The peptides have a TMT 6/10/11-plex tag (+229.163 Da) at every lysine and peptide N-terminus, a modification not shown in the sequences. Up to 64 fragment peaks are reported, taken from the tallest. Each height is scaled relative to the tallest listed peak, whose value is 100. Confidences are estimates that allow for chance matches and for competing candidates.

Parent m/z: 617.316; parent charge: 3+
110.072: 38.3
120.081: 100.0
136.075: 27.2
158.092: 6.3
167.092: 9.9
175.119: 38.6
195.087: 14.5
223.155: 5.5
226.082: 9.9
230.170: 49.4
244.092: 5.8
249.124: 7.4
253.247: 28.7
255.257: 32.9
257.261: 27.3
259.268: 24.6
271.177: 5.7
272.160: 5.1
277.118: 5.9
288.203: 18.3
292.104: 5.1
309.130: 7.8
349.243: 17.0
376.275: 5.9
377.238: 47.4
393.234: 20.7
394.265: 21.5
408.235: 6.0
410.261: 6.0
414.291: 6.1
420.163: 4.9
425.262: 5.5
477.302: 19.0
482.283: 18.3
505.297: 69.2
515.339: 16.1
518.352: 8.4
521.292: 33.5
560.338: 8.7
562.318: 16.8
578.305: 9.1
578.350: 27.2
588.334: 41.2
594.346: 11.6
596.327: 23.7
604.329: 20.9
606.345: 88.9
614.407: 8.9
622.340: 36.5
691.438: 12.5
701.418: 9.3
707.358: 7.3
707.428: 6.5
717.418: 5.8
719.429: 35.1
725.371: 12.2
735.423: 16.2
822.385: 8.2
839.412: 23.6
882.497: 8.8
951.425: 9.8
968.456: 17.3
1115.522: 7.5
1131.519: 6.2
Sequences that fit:
1. FQTLYENENGHIR - confident, 99%
Calculated monoisotopic mass: 1848.9322 Da
Matched intensity: 67%
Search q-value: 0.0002
Assignments: 120.081 immonium F, 606.345 b3, 505.297 b2, 230.170 cleaved tag, 377.238 b1, 588.334 b3-H2O, 175.119 y1, 110.072 immonium H, 719.429 b4, 136.075 immonium Y, 578.350 a3, 596.327 y5, 839.412 y7, 477.302 a2, 482.283 y4, 288.203 y2, 968.456 y8, 349.243 a1, 195.087 internal GH, 691.438 a4, 725.371 y6, 226.082 internal EN-H2O, 167.092 internal GH-CO, 951.425 y8-NH3, 701.418 b4-H2O, 882.497 b5, 822.385 y7-NH3, 309.130 internal NGH, 707.358 y6-H2O, 158.092 y1-NH3, 1131.519 y9, 408.235 y3-NH3, 244.092 internal EN, 271.177 y2-NH3, 425.262 y3

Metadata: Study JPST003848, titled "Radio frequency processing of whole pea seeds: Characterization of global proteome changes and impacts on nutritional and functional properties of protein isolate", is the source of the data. In terms of species, the sample is from Lathyrus oleraceus subsp. oleraceus. Sample details: material: seed protein isolate. Enzyme: trypsin. Mass spectrometer: Q Exactive.